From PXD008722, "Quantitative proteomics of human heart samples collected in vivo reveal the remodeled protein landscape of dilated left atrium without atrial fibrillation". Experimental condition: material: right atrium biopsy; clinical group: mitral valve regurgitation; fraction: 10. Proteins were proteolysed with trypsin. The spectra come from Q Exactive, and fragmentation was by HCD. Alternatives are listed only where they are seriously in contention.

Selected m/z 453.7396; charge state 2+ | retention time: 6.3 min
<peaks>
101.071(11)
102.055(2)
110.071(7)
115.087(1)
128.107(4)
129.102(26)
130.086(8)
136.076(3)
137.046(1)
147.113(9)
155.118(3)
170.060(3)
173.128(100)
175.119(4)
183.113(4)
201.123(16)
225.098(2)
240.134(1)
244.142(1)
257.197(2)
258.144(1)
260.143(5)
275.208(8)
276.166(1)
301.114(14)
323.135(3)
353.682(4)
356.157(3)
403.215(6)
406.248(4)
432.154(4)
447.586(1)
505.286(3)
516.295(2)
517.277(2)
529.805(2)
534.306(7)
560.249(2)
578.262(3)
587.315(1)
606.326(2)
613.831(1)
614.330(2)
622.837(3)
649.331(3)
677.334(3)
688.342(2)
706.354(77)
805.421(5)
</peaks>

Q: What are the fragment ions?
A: 147.113 y(1), 275.208 y(2), 406.248 y(3), 534.306 y(4), 649.331 y(5), 706.354 y(6), 353.682 y(6) 2+, 805.421 y(7), 403.215 y(7) 2+, 201.123 b(2), 258.144 b(3), 129.102 y(1)-H2O, 130.086 y(1)-NH3, 257.197 y(2)-H2O, 516.295 y(4)-H2O, 517.277 y(4)-NH3, 688.342 y(6)-H2O, 183.113 b(2)-H2O, 240.134 b(3)-H2O, 173.128 a(2), 260.143 internal MK, 301.114 internal GDQ, 432.154 internal GDQM, 101.071 imm(Q)

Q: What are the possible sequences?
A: {"TVGDQMKK": "99%"}

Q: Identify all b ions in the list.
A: b2 and b3.